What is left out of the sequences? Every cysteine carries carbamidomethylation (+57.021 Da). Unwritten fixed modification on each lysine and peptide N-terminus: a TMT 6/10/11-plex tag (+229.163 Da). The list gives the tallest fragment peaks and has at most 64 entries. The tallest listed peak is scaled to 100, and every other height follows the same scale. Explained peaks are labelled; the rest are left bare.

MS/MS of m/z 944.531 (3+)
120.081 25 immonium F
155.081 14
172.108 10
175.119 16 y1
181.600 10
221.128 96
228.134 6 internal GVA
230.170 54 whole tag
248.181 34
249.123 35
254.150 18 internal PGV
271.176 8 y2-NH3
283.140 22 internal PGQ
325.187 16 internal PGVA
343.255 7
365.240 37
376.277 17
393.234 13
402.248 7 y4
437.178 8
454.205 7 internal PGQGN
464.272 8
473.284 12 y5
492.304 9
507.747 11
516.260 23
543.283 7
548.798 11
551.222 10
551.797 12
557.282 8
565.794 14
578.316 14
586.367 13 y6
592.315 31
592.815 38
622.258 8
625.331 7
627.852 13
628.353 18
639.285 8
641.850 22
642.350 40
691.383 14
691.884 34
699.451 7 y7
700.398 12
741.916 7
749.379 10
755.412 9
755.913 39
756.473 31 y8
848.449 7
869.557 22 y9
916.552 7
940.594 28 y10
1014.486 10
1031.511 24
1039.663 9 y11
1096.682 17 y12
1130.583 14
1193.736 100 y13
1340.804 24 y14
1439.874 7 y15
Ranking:
* TFIPGQGNNAYVFPGVALGIIAGGIR (confidence 99%)
Intensity explained: 37% | Bonds covered: 13 of 25 | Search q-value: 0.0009

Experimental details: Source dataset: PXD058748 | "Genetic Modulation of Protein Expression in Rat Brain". This sample is of Rattus norvegicus origin. The sample: material: whole brain. The peptides come from proteins digested with trypsin. Data were collected with HCD fragmentation on Orbitrap Fusion.